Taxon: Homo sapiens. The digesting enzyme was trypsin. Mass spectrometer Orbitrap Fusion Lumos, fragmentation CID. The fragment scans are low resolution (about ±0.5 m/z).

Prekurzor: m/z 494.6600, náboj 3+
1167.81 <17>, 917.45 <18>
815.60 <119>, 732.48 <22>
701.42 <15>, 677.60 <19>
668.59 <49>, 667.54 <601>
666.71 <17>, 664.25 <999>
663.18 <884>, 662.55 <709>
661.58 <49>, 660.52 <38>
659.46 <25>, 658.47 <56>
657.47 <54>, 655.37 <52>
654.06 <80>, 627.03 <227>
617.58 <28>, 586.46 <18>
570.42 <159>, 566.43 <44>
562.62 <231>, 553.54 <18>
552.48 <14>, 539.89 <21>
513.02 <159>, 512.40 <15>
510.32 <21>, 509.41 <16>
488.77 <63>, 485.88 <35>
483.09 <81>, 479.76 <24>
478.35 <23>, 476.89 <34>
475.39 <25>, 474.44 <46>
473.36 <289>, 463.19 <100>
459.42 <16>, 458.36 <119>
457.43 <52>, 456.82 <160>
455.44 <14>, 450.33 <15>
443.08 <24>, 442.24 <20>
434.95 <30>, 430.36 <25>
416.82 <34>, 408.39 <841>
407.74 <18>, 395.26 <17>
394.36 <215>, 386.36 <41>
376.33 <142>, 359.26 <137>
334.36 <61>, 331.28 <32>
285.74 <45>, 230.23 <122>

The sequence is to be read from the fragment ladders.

The precursor appears at m/z 494.6600 with charge 3+; its neutral mass is 1480.958 Da.

Take water plus a proton (19.018) as the start and read the y series from the C-terminus:
y1 376.33: +357.31 = K(+229.16)
y2 473.36: +97.03 = P
y3 570.42: +97.06 = P
y4 667.54: +97.12 = P
MH+ - last y ion: 814.43 = a stretch of undetermined residues

b series, read from the N-terminus, beginning at a proton (1.007):
b1 359.26: +358.25 = E with the terminal +229.16
b2 458.36: +99.10 = V
b3 815.60: +357.24 = K(+229.16)

Matched to [+229.1629]-EVK[+229.1629]PPPK[+229.1629], 1480.959 Da calc.

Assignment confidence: 99%
Fragment assignments:
y1: 376.33
y2: 473.36
y3: 570.42
y3^2: 285.74
y4: 667.54
y4^2: 334.36
y5^2: 513.02
y6^2: 562.62
b1: 359.26
b2: 458.36
b3: 815.60
b3^2: 408.39
b4^2: 456.82
a1: 331.28
a2: 430.36
b2 M+1: 459.42
y2 M+1: 474.44
y4 M+1: 668.59